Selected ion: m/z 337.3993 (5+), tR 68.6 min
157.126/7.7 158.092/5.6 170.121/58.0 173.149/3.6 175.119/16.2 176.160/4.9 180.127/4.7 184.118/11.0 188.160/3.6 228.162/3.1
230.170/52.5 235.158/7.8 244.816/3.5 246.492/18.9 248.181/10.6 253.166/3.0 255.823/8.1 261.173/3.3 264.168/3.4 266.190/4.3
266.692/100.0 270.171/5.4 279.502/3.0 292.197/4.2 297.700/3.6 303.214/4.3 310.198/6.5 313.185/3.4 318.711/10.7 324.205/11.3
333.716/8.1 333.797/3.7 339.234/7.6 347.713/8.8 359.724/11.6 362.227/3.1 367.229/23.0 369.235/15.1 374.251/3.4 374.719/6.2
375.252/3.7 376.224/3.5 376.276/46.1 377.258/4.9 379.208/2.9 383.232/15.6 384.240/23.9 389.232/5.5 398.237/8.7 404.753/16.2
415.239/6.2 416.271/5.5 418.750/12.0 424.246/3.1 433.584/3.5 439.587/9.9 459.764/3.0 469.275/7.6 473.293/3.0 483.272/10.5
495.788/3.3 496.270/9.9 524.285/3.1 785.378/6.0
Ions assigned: 175.12 -> y1 | 266.69 -> y2++ | 324.21 -> y3++ | 359.72 -> y4++ | 424.25 -> y5++ | 459.76 -> y6++ | 524.29 -> y7++ | 439.59 -> y9+++ | 367.23 -> b1 | 184.12 -> b1++ | 318.71 -> b3++ | 383.23 -> b4++ | 255.82 -> b4+++ | 418.75 -> b5++ | 279.50 -> b5+++ | 483.27 -> b6++ | 158.09 -> y1-NH3 | 415.24 -> y5-H2O++ | 310.20 -> b3-NH3++ | 374.72 -> b4-NH3++ | 339.23 -> a1 | 333.80 -> prec-H2O^5 | 473.29 -> internal DK(+229.16) | 230.17 -> intact tag
Proposed peptide: (+229.16)-HLREAEADK(+229.16)R 0.99
Modifications: a TMT 6/10/11-plex tag on the N-terminus and a TMT 6/10/11-plex tag on K9 | Molecular formula: C66[13C]8H125N21[15N]2O21 | Mass error: -1.7 ppm | Backbone bonds with an ion: 8 of 9 | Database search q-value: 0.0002 | Species: Homo sapiens | Order taken from the database: L2-R3

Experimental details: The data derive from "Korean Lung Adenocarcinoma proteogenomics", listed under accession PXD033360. Sample species: Homo sapiens. The sample: material: lung tissue; clinical group: never-smoker lung adenocarcinoma without EGFR or ALK alteration; extract: tryptic peptides, high-pH reversed-phase fraction, global proteome; fraction: 9. Proteins were proteolysed with trypsin. Precursors were fragmented using HCD; instrument: Q Exactive.